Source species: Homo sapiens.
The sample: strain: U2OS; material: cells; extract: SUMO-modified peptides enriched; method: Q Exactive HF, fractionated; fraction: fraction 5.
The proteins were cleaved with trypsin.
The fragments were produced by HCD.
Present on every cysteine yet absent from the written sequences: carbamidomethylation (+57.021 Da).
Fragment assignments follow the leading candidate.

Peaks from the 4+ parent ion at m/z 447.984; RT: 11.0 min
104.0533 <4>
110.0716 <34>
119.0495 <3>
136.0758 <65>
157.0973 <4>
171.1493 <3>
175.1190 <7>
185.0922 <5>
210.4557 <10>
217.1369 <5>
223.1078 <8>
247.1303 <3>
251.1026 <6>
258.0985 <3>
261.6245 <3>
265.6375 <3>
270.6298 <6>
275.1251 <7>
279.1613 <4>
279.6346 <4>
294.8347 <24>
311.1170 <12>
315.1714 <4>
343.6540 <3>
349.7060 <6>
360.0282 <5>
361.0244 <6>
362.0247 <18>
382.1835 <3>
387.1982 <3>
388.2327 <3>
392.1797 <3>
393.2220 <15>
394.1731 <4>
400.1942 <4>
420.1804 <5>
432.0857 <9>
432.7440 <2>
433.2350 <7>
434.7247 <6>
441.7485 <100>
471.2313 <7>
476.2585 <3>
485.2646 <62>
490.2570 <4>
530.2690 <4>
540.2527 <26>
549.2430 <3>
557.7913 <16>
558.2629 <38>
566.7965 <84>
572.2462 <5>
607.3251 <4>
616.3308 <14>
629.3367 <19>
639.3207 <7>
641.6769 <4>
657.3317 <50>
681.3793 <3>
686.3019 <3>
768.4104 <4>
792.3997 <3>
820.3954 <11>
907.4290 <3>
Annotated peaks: immonium Y = 136.08, internal SP-CO = 157.10, y1+ = 175.12, internal SP = 185.09, internal YS-CO = 223.11, internal YS = 251.10, b5-H2O++ = 270.63, b5++ = 279.63, y8+++ = 294.83, y6++ = 349.71, b3-H2O+ = 382.18, y7++ = 393.22, b3+ = 400.19, y8-H2O++ = 432.74, y8-NH3++ = 433.24, y8++ = 441.75, b4+ = 471.23, y9-H2O++ = 476.26, y9++ = 485.26, a5+ = 530.27, b5-H2O+ = 540.25, y10-H2O++ = 557.79, b5+ = 558.26, y10++ = 566.80, y11-H2O++ = 607.33, y11++ = 616.33, a6+ = 629.34, b6-H2O+ = 639.32, b6+ = 657.33, y6-NH3+ = 681.38, y7-NH3+ = 768.41, a7+ = 792.40, b7+ = 820.40, b8+ = 907.43
Sequence: ERNASVYSPSGPVNRR
Confidence: 99%
Formula: C74H121N27O25 | Theoretical neutral mass: 1787.9027 Da | Explained intensity: 77% | From protein: E3 ubiquitin-protein ligase Topors (TOPORS, Q9NS56) | Residues: 187-202 | Organism: Homo sapiens